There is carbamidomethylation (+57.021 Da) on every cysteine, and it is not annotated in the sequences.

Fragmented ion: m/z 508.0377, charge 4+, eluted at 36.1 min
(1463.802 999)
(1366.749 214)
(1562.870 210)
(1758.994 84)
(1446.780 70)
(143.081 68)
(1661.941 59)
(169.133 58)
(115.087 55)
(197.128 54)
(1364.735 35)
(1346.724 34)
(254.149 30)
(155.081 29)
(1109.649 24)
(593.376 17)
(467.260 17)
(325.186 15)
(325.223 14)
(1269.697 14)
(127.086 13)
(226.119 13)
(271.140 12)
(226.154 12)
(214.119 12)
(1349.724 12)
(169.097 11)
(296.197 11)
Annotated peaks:
| m/z | ion |
|---|---|
| 197.128 | y3++ +FKV |
| 1269.697 | y10+ |
| 1366.749 | y11+ +P |
| 1463.802 | y12+ +P |
| 1562.870 | y13+ +V |
| 1661.941 | y14+ +V |
| 1758.994 | y15+ +P |
| 143.081 | b2+ +AA |
| 214.119 | b3+ +A |
| 271.140 | b4+ +G |
| 467.260 | b6+ +PV |
| 1349.724 | y11-NH3+ |
| 1446.780 | y12-NH3+ |
| 115.087 | a2+ |
| 127.086 | int GP-CO |
| 155.081 | int GP |
| 226.119 | int AGP |
| 254.149 | int GPV |
| 296.197 | int PVV |
| 325.186 | int AGPV |
Shortlist:
#1 AAAGPVVPPCPGRIRHFKV | 0.99
Elemental formula: C92H149N29O21S
Calculated mass: 2028.1204 Da
Precursor mass error: +0.7 ppm
Bonds covered: 9 of 18
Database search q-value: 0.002
Observed mass: 2028.122 Da

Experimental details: Sample species: Homo sapiens. Prep note: protease digestion skipped. The measurements were made on Q Exactive.